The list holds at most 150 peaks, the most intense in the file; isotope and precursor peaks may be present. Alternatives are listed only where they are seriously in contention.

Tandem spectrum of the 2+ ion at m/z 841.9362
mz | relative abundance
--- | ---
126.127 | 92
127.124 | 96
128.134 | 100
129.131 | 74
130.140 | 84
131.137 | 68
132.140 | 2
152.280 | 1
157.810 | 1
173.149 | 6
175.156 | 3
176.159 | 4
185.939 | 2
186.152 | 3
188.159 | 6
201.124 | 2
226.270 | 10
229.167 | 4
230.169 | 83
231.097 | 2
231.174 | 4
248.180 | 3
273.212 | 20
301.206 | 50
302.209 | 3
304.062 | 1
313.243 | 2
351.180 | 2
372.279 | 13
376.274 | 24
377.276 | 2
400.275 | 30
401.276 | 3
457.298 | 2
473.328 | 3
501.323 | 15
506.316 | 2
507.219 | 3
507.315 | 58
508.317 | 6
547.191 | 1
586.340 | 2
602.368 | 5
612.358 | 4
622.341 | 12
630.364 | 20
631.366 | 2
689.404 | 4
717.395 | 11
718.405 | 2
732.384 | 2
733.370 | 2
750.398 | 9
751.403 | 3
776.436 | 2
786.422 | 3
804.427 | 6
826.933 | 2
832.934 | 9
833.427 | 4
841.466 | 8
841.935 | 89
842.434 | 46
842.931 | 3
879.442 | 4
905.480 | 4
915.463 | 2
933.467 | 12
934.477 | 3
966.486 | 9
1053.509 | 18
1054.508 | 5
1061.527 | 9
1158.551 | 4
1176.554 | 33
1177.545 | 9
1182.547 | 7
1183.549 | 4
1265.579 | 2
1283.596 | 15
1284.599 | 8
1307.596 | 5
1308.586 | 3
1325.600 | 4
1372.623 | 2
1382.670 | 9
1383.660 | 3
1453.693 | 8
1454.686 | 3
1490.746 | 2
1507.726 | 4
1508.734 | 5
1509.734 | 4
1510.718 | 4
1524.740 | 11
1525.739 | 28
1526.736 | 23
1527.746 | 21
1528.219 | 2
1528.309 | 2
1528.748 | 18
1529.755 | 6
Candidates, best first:
1. (tmt)-AVTESSEQDMK(tmt), probability 99%
Mods: a TMT 6/10/11-plex tag on the N-terminus and a TMT 6/10/11-plex tag on K11
Elemental formula: C64[13C]8H121N15[15N]2O26S
Source protein: EH domain-binding protein 1 (EHBP1, Q8NDI1)
Residues: 972-982
Organism: Homo sapiens
Neutral mass: 1681.858 Da
Peaks accounted for:
126.127	reporter ion
127.124	reporter ion
128.134	reporter ion
129.131	reporter ion
130.140	reporter ion
131.137	reporter ion
132.140	reporter ion isotope
201.124	int. VT
230.169	tag ion
231.097	int. TE
231.174	tag ion isotope
273.212	a1+
301.206	b1+
302.209	b1+ isotope
372.279	a2+
376.274	y1+
377.276	y1+ isotope
400.275	b2+
401.276	b2+ isotope
473.328	a3+
501.323	b3+
507.315	y2+
508.317	y2+ isotope
602.368	a4+
612.358	b4-H2O+
622.341	y3+
630.364	b4+
631.366	b4+ isotope
689.404	a5+
717.395	b5+
718.405	b5+ isotope
732.384	y4-H2O+
733.370	y4-NH3+
750.398	y4+
751.403	y4+ isotope
776.436	a6+
786.422	b6-H2O+
804.427	b6+
832.934	precursor-H2O++
841.935	precursor++
842.434	precursor++ isotope
842.931	precursor++ 2nd isotope
879.442	y5+
905.480	a7+
915.463	b7-H2O+
933.467	b7+
934.477	b7+ isotope
1053.509	y7+
1054.508	y7+ isotope
1061.527	b8+
1158.551	b9-H2O+
1176.554	b9+
1182.547	y8+
1183.549	y8+ isotope
1265.579	y9-H2O+
1283.596	y9+
1284.599	y9+ isotope
1307.596	b10+
1382.670	y10+

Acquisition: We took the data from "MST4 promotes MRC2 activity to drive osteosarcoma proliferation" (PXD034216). Sample species: Homo sapiens. The sample: strain: SaOS-2; material: osteosarcoma cells; tmt mix: MST4 overexpression and empty vector control, three replicates each. The protease used was trypsin. The instrument was Orbitrap Fusion, and the fragmentation method was HCD.